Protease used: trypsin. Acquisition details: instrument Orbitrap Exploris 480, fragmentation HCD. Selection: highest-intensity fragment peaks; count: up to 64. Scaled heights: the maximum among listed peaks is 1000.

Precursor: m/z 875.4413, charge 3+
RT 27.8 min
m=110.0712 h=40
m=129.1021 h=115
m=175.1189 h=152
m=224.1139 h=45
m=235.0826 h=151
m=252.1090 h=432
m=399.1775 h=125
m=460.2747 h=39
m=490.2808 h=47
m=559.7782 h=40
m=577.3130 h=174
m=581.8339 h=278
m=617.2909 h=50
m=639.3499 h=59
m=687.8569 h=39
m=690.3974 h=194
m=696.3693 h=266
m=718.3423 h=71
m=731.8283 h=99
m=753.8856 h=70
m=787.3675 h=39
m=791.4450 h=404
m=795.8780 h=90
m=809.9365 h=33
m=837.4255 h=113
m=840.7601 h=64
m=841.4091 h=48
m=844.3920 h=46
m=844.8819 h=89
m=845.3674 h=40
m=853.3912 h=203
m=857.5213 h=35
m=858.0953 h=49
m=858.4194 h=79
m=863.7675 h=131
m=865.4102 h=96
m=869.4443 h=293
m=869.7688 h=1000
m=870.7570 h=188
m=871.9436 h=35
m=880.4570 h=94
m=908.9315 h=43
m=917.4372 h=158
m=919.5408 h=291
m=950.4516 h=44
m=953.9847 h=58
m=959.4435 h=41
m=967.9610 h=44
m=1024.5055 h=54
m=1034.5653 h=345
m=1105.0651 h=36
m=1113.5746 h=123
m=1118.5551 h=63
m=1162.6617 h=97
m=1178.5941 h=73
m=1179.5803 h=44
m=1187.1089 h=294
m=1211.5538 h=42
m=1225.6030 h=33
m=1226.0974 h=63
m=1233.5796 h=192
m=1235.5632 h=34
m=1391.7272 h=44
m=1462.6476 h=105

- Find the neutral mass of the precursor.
  (m/z − 1.00728) × 3 = 2623.302 Da.

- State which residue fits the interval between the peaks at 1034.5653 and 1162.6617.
  The two peaks differ by 128.0964; this matches lysine (K), residue mass 128.0950.

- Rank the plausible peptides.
  NHFYRFPGVDNDKDKTLSAMLR (99%)

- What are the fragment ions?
  175.1189 [y1]; 490.2808 [y4]; 577.3130 [y5]; 690.3974 [y6]; 791.4450 [y7]; 919.5408 [y8]; 460.2747 [y8^2]; 1034.5653 [y9]; 1162.6617 [y10]; 581.8339 [y10^2]; 639.3499 [y11^2]; 1391.7272 [y12]; 696.3693 [y12^2]; 753.8856 [y13^2]; 880.4570 [y16^2]; 953.9847 [y17^2]; 1113.5746 [y19^2]; 1187.1089 [y20^2]; 837.4255 [y21^3]; 252.1090 [b2]; 399.1775 [b3]; 718.3423 [b5]; 865.4102 [b6]; 1118.5551 [b9]; 559.7782 [b9^2]; 1233.5796 [b10]; 617.2909 [b10^2]; 1462.6476 [b12]; 731.8283 [b12^2]; 795.8780 [b13^2]; 853.3912 [b14^2]; 917.4372 [b15^2]; 967.9610 [b16^2]; 1024.5055 [b17^2]; 1225.6030 [b21^2]; 687.8569 [y12-NH3^2]; 871.9436 [y16-NH3^2]; 1105.0651 [y19-NH3^2]; 1178.5941 [y20-NH3^2]; 235.0826 [b2-NH3]; 787.3675 [b13-NH3^2]; 844.3920 [b14-H2O^2]; 844.8819 [b14-NH3^2]; 908.9315 [b15-NH3^2]; 959.4435 [b16-NH3^2]; 224.1139 [a2]; 869.4443 [prec-H2O^3]; 869.7688 [prec-NH3^3]; 110.0712 [immonium H]; 1226.0974 [b21^2 iso1]